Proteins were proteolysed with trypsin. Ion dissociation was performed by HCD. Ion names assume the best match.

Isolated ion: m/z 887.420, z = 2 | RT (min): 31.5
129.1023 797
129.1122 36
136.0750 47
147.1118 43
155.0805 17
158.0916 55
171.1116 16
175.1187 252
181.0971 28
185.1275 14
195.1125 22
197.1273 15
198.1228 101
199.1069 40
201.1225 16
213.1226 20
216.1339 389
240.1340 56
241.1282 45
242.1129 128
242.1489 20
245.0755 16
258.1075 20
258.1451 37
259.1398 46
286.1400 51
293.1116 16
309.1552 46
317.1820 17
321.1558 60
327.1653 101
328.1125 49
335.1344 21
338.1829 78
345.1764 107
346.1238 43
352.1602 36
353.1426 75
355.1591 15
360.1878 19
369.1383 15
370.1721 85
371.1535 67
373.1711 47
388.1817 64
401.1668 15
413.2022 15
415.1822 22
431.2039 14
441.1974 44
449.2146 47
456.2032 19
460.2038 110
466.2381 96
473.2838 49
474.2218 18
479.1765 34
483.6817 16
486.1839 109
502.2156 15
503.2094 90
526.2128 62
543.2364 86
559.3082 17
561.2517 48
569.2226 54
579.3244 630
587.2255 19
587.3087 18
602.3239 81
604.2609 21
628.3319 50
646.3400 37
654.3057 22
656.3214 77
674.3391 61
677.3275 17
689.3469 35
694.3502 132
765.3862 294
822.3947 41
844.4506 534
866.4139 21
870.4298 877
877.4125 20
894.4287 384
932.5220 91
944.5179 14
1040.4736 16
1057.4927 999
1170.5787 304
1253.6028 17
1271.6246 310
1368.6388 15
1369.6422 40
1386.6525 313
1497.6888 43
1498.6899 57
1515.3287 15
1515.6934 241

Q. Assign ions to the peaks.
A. 175.1187 (y1), 338.1829 (y2), 466.2381 (y3), 579.3244 (y4), 694.3502 (y5), 765.3862 (y6), 894.4287 (y7), 1057.4927 (y8), 1170.5787 (y9), 1271.6246 (y10), 1386.6525 (y11), 1515.6934 (y12), 822.3947 (y13²⁺), 259.1398 (b2), 388.1817 (b3), 503.2094 (b4), 604.2609 (b5), 158.0916 (y1-NH3), 321.1558 (y2-NH3), 449.2146 (y3-NH3), 677.3275 (y5-NH3), 1040.4736 (y8-NH3), 1253.6028 (y10-H2O), 1368.6388 (y11-H2O), 1497.6888 (y12-H2O), 241.1282 (b2-H2O), 242.1129 (b2-NH3), 370.1721 (b3-H2O), 371.1535 (b3-NH3), 486.1839 (b4-NH3), 587.2255 (b5-NH3), 360.1878 (a3), 240.1340 (int(KE-H2O)), 242.1489 (int(LQ)), 245.0755 (int(ED)), 258.1451 (int(KE)), 293.1116 (int(YE)), 328.1125 (int(EDT-H2O)), 346.1238 (int(EDT)), 355.1591 (int(KED-H2O)), 373.1711 (int(KED)), 474.2218 (int(KEDT)), 479.1765 (int(YEAD)), 129.1122 (immonium R), 136.0750 (immonium Y), 1498.6899 (y12-H2O+i)

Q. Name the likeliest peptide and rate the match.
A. [+43.0058]-SKEDTIYEADLQYR
Confidence in the match: 0.99
Not ruled out: none

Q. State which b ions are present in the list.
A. b2, b3, b4 and b5.

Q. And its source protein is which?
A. Integrin alpha-1 (ITGA1, P56199), residues 710 to 723.